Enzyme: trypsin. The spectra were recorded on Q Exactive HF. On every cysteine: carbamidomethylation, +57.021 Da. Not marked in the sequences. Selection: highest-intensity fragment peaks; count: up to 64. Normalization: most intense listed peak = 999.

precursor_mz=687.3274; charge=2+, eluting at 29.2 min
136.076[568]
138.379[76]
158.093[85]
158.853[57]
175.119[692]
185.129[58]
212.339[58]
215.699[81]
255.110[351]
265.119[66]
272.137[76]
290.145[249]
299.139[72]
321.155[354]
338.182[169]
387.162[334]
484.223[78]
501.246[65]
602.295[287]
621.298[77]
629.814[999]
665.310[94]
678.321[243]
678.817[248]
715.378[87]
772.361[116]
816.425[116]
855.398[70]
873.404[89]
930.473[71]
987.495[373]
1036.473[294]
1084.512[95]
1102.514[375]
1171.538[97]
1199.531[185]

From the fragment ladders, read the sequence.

The precursor ion (m/z 687.3274, charge 2+) has a neutral mass of 1372.640 Da.

Stepping through the y ions from the C-terminus, beginning from water plus a proton (19.018):
y1 175.119: +156.101 = R
y2 338.182: +163.063 = Y
y3 501.246: +163.064 = Y
y4 602.295: +101.049 = T
y5 715.378: +113.083 = L/I
y6 816.425: +101.047 = T
y7 930.473: +114.048 = N
y8 987.495: +57.022 = G
y9 1102.514: +115.019 = D
From the final y ion to the full peptide (MH+): 271.13 = possibly D + R

Series: b; read from: N-terminus; start: a proton (1.007):
b2 272.137: +271.130 = possibly D + R
b3 387.162: +115.025 = D
b(n) 772.361: +385.199 = residues left unassigned
b(n) 873.404: +101.043 = T
b(n) 1036.473: +163.069 = Y
b(n) 1199.531: +163.058 = Y
From the final b ion to the full peptide (MH+, water subtracted): 156.11 = R

These steps get as far as (271.130 Da)DGNTLTYYR, leaving the gaps open. I and L are not distinguished.

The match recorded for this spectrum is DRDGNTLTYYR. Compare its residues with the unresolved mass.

271.130 = DR (calculated 271.128)
Peptide mass: 1372.637 Da (calculated).

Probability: 0.99
Labelled peaks: 175.119: y1; 338.182: y2; 501.246: y3; 602.295: y4; 715.378: y5; 816.425: y6; 930.473: y7; 987.495: y8; 1102.514: y9; 629.814: y10^2+; 272.137: b2; 387.162: b3; 772.361: b7; 873.404: b8; 1036.473: b9; 1199.531: b10; 158.093: y1-NH3; 321.155: y2-NH3; 484.223: y3-NH3; 1084.512: y9-H2O; 621.298: y10-NH3^2+; 255.110: b2-NH3; 855.398: b8-H2O; 1171.538: a10; 678.321: parent-H2O^2+; 678.817: parent-NH3^2+; 265.119: internal TY; 136.076: imm(Y)